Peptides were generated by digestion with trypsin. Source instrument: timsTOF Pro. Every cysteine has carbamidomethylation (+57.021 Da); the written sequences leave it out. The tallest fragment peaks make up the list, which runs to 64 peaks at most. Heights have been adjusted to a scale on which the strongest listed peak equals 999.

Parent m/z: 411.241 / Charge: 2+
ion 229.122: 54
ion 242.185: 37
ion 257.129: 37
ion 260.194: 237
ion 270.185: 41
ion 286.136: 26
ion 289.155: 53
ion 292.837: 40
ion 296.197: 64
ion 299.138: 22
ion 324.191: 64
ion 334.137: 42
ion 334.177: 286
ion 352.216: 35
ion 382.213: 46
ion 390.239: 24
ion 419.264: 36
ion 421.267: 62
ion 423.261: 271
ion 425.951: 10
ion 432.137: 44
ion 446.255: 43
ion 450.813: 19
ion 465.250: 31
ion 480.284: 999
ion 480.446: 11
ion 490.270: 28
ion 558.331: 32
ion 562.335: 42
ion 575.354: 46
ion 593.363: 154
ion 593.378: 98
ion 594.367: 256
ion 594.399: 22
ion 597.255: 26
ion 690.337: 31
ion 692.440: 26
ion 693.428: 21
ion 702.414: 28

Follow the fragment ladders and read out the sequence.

With m/z 411.241 and charge 2+, the precursor has a neutral mass of 820.467 Da.

Here is the y series, read from the C-terminus and starting from water plus a proton (19.018):
y2 260.194: +241.176 = possibly K + L/I
y3 423.261: +163.067 = Y
y4 480.284: +57.023 = G
y5 593.363: +113.079 = L/I
y6 692.440: +99.077 = V
From the last y ion to the intact peptide (MH+): 129.03 = E

So far the sequence reads EVLGY[241.176 Da], with masses in place of the unread parts. I and L are not distinguished.

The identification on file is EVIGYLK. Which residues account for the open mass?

241.176 = LK (calculated 241.179)
Whole peptide: calculated 820.469 Da, measured 820.467.

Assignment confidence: 0.99
Peak labels:
ion	m/z
y2	260.19
y3	423.26
y4	480.28
y5	593.36
y6	692.44
b2	229.12
y2-H2O	242.19
b3-H2O	324.19
internal-IGY	334.18